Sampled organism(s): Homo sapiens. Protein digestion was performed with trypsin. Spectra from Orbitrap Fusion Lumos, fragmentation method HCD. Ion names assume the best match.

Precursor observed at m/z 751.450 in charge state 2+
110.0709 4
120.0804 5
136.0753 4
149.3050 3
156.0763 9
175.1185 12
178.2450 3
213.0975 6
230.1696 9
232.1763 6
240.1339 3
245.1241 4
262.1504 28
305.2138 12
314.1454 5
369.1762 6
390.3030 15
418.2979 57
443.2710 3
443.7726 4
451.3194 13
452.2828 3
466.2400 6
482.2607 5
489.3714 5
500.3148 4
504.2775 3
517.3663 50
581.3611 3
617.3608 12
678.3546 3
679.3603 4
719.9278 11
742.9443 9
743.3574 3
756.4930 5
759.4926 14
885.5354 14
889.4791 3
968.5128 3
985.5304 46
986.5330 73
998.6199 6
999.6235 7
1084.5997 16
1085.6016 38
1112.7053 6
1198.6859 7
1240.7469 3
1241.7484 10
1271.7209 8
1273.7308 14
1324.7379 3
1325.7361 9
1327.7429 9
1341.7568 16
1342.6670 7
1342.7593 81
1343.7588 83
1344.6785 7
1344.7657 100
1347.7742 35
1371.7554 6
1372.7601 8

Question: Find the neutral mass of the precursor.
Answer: From (m/z − 1.00728) × 2 we get 1500.885 Da.

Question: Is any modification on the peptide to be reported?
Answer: The answer is yes: a TMTpro tag on the N-terminus.

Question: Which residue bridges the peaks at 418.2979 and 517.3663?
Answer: The spacing comes out at 99.0684. That corresponds to valine (V), residue mass 99.0684.

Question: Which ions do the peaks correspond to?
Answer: 175.1185 (y1 +R), 262.1504 (y2 +S), 504.2775 (y4 +LE), 617.3608 (y5 +L), 985.5304 (y9), 1084.5997 (y10 +V), 418.2979 (b1 +(+304.21)-L), 517.3663 (b2 +V), 756.4930 (b5 +PAA), 885.5354 (b6 +E), 998.6199 (b7 +L), 1240.7469 (b9 +LE), 245.1241 (y2-NH3), 968.5128 (y9-NH3), 390.3030 (a1), 489.3714 (a2), 240.1339 (int PAA), 369.1762 (int PAAE), 482.2607 (int PAAEL), 305.2138 (intact tag), 999.6235 (b7 isotope)

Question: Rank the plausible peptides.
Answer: (+304.21)-LVPAAELLESR
Probability correct: 99%

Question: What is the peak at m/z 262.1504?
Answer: m/z 262.1504 is identified as y2, representing the last 2 residues (SR), charge 1+.

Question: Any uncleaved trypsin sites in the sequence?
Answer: No, none.